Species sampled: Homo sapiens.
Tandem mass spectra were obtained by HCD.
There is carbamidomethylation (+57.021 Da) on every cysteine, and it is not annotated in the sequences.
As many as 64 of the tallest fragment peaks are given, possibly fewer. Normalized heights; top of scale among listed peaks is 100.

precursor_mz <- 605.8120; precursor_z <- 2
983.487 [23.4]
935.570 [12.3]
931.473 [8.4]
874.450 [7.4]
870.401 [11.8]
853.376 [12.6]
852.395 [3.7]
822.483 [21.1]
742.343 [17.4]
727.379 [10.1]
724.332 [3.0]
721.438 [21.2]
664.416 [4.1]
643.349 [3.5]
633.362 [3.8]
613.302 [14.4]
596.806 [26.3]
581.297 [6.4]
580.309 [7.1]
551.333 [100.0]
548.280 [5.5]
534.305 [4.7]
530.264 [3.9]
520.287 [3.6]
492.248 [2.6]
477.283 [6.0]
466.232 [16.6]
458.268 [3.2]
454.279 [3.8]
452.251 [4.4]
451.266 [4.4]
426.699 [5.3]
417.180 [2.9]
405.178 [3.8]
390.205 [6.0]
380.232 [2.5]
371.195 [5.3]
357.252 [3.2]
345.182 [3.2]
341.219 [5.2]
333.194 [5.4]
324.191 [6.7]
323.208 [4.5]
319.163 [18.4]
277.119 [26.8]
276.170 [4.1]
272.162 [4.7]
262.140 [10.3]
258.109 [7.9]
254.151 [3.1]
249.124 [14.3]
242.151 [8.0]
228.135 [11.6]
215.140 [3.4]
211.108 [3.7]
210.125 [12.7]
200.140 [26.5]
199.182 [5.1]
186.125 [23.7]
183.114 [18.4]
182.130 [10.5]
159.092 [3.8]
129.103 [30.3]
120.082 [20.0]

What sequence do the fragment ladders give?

Neutral mass 1209.609 Da (precursor m/z 605.8120, 2+).

y series, reading in from the C-terminus, initial value water plus a proton (19.018):
y2 262.140: +243.122 = a gap that fits D + K, or R + S (order open)
y3 319.163: +57.023 = G
y4 466.232: +147.069 = F
y5 613.302: +147.070 = F
y6 742.343: +129.041 = E
y7 870.401: +128.058 = Q
y8 983.487: +113.086 = L/I
MH+ minus the last y ion: 227.13 = a gap that fits A + R, or L/I + N, or Q + V (order open)

b series, N-terminal residue first, counted from a proton (1.007):
b2 228.135: +227.128 = a gap that fits A + R, or L/I + N, or Q + V (order open)
b3 341.219: +113.084 = L/I

That gives (227.128 Da)LQEFFG(243.122 Da); these steps do not settle the rest. Read L as L or I.

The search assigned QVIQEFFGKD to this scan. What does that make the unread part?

227.128: QV, 227.127 by calculation
243.122: KD, 243.122 by calculation
Peptide mass: 1209.603 Da (calculated).

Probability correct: 0.99
Peak assignments: 120.08 -> F immonium, 186.13 -> int(GK), 200.14 -> a2+, 210.13 -> b2-H2O+, 211.11 -> b2-NH3+, 228.14 -> b2+, 242.15 -> int(IQ), 249.12 -> int(EF-CO), 258.11 -> int(QE), 262.14 -> y2+, 277.12 -> int(EF), 319.16 -> y3+, 323.21 -> b3-H2O+, 324.19 -> b3-NH3+, 333.19 -> int(FGK), 341.22 -> b3+, 371.20 -> int(IQE), 405.18 -> int(QEF), 426.70 -> y7-H2O++, 451.27 -> b4-H2O+, 452.25 -> b4-NH3+, 466.23 -> y4+, 492.25 -> y8++, 580.31 -> b5-H2O+, 581.30 -> b5-NH3+, 596.81 -> precursor-H2O++, 613.30 -> y5+, 724.33 -> y6-H2O+, 727.38 -> b6-H2O+, 742.34 -> y6+, 852.40 -> y7-H2O+, 853.38 -> y7-NH3+, 870.40 -> y7+, 874.45 -> b7-H2O+, 931.47 -> b8-H2O+, 983.49 -> y8+